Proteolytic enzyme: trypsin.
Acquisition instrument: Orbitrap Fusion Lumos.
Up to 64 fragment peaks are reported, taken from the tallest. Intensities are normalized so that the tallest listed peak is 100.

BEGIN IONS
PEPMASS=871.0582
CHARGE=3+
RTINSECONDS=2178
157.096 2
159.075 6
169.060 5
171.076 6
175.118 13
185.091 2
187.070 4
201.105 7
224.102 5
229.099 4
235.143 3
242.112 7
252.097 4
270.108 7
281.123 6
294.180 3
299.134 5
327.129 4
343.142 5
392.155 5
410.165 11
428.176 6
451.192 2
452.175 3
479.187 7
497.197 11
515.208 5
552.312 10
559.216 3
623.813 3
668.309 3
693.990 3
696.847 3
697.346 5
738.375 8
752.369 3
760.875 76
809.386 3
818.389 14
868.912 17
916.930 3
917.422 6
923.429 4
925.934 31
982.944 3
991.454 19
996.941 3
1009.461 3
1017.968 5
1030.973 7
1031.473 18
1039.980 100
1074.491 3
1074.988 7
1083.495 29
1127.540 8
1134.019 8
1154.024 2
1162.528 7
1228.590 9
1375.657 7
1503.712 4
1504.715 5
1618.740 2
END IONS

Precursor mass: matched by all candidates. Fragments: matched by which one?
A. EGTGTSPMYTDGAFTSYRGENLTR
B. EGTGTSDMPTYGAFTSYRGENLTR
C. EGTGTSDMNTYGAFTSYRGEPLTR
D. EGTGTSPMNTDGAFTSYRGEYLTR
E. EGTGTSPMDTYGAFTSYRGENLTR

D: EGTGTSPMNTDGAFTSYRGEYLTR.

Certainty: very strong, 99%
Marked peaks: y(18)++ 1039.980; y(13)++ 760.875; y(16)++ 925.934; y(19)++ 1083.495; y(17)++ 991.454; y(18)-NH3++ 1031.473; y(15)++ 868.912; y(14)++ 818.389; y(1)+ 175.118; y(4)+ 552.312; y(10)-NH3+ 1228.590; y(20)++ 1134.019; y(6)+ 738.375; y(9)-NH3+ 1127.540; b(3)-H2O+ 270.108; y(11)-NH3+ 1375.657; y(18)-H2O++ 1030.973; y(21)++ 1162.528; internal PM-CO 201.105; y(19)-NH3++ 1074.988; a(2)+ 159.075; y(16)-NH3++ 917.422; b(5)-H2O+ 428.176; internal PMN 343.142; y(13)-NH3+ M+1 1504.715; b(6)-H2O+ 515.208; b(2)-H2O+ 169.060; y(11)++ M+1 697.346; b(4)-H2O+ 327.129; y(13)-NH3+ 1503.712; internal PM 229.099; b(2)+ 187.070; y(16)-H2O++ 916.930; y(17)-NH3++ 982.944; internal PMNTD 559.216; y(11)++ 696.847; y(19)-H2O++ 1074.491; y(14)-H2O++ 809.386; y(13)-NH3++ 752.369; y(14)-NH3+ 1618.740; internal SP 185.091; y(21)-NH3++ 1154.024; internal SP-CO 157.096